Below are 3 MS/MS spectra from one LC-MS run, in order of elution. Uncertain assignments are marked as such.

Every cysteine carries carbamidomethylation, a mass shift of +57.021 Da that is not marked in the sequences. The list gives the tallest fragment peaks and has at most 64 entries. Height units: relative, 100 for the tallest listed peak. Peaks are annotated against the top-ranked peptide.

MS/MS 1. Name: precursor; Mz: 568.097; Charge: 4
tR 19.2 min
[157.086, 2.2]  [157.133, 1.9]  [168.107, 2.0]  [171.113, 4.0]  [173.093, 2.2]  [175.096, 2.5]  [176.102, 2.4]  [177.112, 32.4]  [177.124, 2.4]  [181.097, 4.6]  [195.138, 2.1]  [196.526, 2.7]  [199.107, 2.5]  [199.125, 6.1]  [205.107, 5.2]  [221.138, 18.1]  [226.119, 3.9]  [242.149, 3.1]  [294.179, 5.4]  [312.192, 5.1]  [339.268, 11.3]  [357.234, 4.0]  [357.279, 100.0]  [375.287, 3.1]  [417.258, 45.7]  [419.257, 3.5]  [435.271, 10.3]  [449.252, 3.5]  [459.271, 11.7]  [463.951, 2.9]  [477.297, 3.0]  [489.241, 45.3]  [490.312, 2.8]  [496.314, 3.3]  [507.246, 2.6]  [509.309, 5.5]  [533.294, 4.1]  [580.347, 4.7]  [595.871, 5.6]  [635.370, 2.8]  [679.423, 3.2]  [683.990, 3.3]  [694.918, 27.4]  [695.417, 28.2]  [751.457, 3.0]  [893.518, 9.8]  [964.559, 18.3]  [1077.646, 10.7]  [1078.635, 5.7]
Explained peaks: y(12)^2 iso1 695.417; y(12)^2 694.918; y(8) 964.559; y(9) 1077.646; y(7) 893.518; y(10)^2 595.871; b(6)-H2O 509.309; b(7)-H2O 580.347; b(3)-H2O 226.119; b(8)-H2O 679.423; y(13)^2 751.457; b(2) 173.093
Rank 1: ATALGLAVAIPTLIAYNSLLRK
Certainty: fairly confident
Explained intensity: 25%; Organism: Helicobacter pylori; Neutral mass: 2268.359 Da; Order not shown by the fragments: A1-T2, A3-A9, P11-T12, Y16-K22

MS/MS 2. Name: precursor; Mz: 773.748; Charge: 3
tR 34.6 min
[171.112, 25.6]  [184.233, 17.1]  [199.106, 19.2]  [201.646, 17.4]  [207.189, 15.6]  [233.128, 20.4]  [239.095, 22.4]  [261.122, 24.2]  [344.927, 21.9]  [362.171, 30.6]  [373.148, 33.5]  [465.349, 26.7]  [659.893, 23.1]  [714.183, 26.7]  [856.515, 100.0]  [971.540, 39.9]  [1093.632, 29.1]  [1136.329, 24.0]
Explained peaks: y(8) 971.540; internal ADW 373.148; b(3) 362.171; a(2) 171.112; b(2) 199.106
Rank 1: TPYIADWIQFLEPVKEELK
Certainty: tentative
Neutral mass: 2318.222 Da

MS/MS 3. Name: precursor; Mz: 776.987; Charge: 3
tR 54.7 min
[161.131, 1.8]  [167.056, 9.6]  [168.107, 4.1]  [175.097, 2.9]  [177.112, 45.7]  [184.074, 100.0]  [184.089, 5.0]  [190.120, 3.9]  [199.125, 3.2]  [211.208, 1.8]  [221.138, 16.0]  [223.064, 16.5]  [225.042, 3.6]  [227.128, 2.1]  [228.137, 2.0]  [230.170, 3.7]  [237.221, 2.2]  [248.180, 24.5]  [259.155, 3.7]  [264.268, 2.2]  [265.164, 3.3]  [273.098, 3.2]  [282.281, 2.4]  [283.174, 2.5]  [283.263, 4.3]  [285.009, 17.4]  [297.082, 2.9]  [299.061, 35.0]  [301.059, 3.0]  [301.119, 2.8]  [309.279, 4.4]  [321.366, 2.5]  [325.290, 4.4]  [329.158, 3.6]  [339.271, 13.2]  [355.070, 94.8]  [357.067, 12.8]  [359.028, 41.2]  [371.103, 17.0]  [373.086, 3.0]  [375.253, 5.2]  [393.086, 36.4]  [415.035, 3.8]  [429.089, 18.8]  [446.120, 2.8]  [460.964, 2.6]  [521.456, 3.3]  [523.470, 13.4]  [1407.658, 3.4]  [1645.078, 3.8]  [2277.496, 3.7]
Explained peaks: no assignments
Rank 1: unidentified
Neutral mass: 2327.939 Da

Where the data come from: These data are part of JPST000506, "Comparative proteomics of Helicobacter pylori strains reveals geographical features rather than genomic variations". Sample details: organism: Helicobacter pylori. The protease here was trypsin.